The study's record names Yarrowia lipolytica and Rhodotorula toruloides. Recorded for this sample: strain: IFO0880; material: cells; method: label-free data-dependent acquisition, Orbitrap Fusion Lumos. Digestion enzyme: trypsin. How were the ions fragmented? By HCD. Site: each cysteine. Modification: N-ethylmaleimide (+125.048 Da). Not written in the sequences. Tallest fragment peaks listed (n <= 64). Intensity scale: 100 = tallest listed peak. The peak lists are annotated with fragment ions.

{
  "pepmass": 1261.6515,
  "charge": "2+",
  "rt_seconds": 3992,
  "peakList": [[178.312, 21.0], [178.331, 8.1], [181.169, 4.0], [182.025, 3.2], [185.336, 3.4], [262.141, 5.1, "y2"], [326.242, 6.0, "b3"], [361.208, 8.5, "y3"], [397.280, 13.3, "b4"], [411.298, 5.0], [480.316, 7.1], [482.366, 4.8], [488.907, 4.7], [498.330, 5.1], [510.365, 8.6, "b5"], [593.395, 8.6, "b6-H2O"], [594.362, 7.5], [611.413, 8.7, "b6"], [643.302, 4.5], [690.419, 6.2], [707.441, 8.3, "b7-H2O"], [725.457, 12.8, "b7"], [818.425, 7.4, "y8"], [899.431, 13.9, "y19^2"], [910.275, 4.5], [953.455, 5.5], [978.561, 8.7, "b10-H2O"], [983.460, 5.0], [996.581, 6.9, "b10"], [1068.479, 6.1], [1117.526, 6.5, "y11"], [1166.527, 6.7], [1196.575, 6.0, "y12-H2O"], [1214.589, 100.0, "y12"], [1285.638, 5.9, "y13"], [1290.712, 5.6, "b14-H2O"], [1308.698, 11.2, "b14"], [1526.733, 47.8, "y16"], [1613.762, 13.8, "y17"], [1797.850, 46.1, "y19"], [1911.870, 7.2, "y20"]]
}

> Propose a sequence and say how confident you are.
LLVALTNPSSPSGAPPSDADTAVVDK (very strong)